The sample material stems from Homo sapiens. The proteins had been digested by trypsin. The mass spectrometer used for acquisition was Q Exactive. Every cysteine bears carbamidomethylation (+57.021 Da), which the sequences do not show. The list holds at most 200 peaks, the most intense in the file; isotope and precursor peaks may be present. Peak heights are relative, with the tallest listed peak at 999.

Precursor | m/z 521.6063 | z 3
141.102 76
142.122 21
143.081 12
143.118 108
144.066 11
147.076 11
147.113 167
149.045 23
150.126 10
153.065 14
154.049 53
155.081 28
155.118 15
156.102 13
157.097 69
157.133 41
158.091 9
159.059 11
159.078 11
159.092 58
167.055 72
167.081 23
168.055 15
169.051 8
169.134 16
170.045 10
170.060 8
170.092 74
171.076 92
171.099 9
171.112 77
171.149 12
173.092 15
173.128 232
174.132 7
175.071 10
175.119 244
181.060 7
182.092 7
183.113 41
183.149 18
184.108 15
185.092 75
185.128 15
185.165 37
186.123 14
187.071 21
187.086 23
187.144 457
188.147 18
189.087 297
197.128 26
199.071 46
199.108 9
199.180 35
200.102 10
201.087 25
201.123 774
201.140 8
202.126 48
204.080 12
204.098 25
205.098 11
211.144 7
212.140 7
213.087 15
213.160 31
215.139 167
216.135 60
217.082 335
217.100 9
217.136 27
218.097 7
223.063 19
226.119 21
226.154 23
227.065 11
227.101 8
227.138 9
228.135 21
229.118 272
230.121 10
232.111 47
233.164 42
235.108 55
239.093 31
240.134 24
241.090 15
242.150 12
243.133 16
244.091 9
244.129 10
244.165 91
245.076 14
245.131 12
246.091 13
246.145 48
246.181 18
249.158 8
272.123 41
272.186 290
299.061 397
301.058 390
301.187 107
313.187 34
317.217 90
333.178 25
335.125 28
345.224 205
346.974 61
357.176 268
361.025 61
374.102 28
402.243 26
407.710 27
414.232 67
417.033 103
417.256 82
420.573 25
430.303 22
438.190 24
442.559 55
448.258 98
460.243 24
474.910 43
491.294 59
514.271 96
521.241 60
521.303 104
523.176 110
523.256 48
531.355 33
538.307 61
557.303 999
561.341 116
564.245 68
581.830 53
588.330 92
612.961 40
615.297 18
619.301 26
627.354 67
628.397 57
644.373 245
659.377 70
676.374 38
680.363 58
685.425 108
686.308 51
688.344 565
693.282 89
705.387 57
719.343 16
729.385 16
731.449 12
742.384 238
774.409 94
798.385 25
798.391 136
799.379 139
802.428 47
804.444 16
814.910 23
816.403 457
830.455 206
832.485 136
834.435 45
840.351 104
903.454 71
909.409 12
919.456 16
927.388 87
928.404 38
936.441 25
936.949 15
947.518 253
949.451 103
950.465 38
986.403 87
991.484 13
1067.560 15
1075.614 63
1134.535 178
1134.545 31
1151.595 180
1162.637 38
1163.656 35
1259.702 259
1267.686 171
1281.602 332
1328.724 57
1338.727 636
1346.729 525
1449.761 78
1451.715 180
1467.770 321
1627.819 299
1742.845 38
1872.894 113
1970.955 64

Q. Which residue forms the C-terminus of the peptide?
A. Lysine (K)

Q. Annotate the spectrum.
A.
ion	m/z
y1 +K	147.113
y3 +GL	317.217
y4 +L	430.303
y5 +T	531.355
y6 +P	628.397
y7 +G	685.425
y8 +F	832.485
y9 +D	947.518
y10 +K	1075.614
y10²⁺	538.307
y11 +S	1162.637
y11²⁺	581.830
y12 +P	1259.702
y12³⁺	420.573
y13 +S	1346.729
b2 +SE	217.082
y13-H2O	1328.724
y14-H2O²⁺	729.385
b2-H2O	199.071
b12-NH3²⁺	615.297
a2	189.087

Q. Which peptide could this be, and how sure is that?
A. SESPSKDFGPTLGLK, probability 0.99